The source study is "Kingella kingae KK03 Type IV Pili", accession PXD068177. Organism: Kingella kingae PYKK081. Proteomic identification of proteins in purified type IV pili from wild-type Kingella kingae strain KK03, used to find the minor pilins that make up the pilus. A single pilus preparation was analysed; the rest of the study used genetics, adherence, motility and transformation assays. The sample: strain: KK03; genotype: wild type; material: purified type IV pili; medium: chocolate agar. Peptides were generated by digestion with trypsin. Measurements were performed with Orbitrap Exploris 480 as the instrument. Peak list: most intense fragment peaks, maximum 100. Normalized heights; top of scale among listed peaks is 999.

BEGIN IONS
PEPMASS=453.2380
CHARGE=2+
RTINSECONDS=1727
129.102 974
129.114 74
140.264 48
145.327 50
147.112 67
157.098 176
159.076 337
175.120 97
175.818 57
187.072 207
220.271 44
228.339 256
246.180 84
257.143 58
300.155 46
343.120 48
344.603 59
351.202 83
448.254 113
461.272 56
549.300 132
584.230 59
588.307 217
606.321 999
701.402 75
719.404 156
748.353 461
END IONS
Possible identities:
#1 DALGTTTAR (confident)
Modified residues: none | Chemical formula: C36H64N12O15 | Intensity explained: 50% | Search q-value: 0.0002 | Protein: Heme/hemopexin utilization protein C (hxuC, A0AAX2J509) | Position in protein: 502-510 | Observed mass: 904.461 Da | Residues the ladder does not order: D1-A2, T6-A8
Annotated peaks:
y1	175.120
y4	448.254
y5	549.300
y6	606.321
y7	719.404
b2	187.072
b3	300.155
y6-H2O	588.307
y7-H2O	701.402
y7-H2O 2+	351.202
a2	159.076
immonium R	129.114